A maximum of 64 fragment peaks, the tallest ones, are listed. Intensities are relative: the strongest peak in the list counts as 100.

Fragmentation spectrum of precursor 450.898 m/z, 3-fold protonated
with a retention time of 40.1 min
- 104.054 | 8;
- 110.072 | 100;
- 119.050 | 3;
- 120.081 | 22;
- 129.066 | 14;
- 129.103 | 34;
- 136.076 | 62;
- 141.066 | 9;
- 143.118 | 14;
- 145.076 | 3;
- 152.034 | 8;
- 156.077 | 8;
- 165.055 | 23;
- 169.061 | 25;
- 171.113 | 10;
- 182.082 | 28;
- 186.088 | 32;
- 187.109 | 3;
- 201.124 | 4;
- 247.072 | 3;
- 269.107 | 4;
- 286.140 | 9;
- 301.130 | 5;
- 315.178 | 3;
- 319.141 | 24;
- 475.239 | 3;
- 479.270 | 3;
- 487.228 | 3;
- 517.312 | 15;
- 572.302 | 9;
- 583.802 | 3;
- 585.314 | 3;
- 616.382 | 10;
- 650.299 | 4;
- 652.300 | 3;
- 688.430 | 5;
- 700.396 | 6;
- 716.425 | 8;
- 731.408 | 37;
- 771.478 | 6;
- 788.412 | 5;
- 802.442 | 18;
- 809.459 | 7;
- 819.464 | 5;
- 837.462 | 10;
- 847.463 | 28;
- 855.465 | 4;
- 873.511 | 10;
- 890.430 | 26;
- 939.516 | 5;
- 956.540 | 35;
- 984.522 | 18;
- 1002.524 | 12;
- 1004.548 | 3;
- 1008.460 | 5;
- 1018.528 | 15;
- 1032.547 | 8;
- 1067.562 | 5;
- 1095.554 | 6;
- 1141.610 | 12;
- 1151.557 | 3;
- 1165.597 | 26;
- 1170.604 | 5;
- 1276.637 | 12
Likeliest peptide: GQFKGRNIMHY 99%
PTMs: none
Matched intensity: 47%
Cleavages seen: 6 of 10
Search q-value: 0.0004
Protein's organism: Homo sapiens
Measured neutral mass: 1349.672 Da
Residues whose order the peaks leave open: G1-Q2, G5-N7, I8-M9
Assigned peaks:
Imm-M: 104.054
Imm-H: 110.072
Imm-F: 120.081
Imm-Y: 136.076
b2-17: 169.061
y1: 182.082
b2: 186.088
internal MH: 269.107
y2-18: 301.130
y2: 319.141
b7: 788.412
y7: 890.430
a9: 1004.548
y8: 1018.528
b9: 1032.547
y9: 1165.597
y10-17: 1276.637

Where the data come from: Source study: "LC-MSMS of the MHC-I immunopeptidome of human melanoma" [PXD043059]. Sample origin: Homo sapiens. Conditions of this sample: extract: MHC class I immunoprecipitated peptides. No protease step here; the peptides were measured undigested. The instrument in this experiment was orbitrap.